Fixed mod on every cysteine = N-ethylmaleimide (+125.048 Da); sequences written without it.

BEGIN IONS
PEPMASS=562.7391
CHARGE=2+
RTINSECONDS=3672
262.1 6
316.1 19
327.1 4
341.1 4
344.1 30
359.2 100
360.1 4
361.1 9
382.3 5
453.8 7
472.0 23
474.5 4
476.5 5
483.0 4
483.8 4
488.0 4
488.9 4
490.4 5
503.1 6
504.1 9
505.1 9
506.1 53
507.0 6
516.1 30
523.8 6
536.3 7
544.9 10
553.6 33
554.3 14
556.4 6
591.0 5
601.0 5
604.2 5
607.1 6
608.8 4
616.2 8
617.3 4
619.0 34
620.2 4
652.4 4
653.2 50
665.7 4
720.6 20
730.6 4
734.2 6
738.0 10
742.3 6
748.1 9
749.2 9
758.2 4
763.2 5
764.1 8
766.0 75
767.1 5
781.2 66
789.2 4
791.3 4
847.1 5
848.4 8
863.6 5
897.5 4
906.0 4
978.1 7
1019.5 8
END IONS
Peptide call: DCQFFPDK
Match confidence: very high, 99%
Theoretical neutral mass: 1123.4644 Da; Share of listed intensity explained: 60%; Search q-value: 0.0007
Peaks accounted for: y3 (359.2); b5 (766.0); y6 (781.2); y4 (506.1); y5 (653.2); b4 (619.0); parent-H2O(2+) (553.6); b3 (472.0); b5-NH3 (749.2); y7(2+) (505.1); b5-H2O (748.1); y4 isotope (507.0); y2 (262.1); b5 isotope (767.1); y6-H2O (763.2); b4-H2O (601.0); y3-H2O (341.1); y3 isotope (360.1); b4 isotope (620.2)

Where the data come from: Peptides were generated by digestion with trypsin. The instrument was Orbitrap Fusion Lumos, and the fragmentation method was CID. Fragment tolerance: 0.5 m/z.